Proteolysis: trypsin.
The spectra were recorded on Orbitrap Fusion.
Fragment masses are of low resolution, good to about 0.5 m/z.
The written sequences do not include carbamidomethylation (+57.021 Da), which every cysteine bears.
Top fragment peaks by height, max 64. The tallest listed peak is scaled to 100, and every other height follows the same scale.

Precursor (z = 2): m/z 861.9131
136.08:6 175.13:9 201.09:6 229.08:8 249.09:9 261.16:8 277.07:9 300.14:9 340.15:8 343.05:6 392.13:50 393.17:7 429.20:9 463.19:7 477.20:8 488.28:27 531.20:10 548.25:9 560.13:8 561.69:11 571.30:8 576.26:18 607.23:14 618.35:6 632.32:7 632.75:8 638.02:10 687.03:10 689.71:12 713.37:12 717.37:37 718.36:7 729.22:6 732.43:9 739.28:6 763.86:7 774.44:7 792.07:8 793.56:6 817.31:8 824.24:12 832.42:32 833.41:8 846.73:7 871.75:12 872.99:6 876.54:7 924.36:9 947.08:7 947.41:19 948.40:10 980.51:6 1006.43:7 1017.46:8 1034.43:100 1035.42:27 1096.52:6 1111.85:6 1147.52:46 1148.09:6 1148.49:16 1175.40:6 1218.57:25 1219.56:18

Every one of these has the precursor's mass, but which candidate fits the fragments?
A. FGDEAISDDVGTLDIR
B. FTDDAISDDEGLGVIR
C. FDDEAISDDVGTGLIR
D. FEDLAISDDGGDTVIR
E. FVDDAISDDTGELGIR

Pick D, FEDLAISDDGGDTVIR. Match counts for b and y ions: 2 for A, 4 for B, 1 for C, 13 for D and 6 for E.

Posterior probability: 99%
Annotated peaks: 1034.43: y10, 392.13: b3, 1147.52: y11, 717.37: y7, 832.42: y8, 488.28: y4, 1035.42: y10 M+1, 1218.57: y12, 947.41: y9, 1219.56: y12 M+1, 576.26: b5, 948.40: y9 M+1, 277.07: b2, 548.25: a5, 249.09: a2, 175.13: y1, 1017.46: y10-NH3, 833.41: y8 M+1, 477.20: a4, 1006.43: b9, 393.17: b3 M+1, 718.36: y7 M+1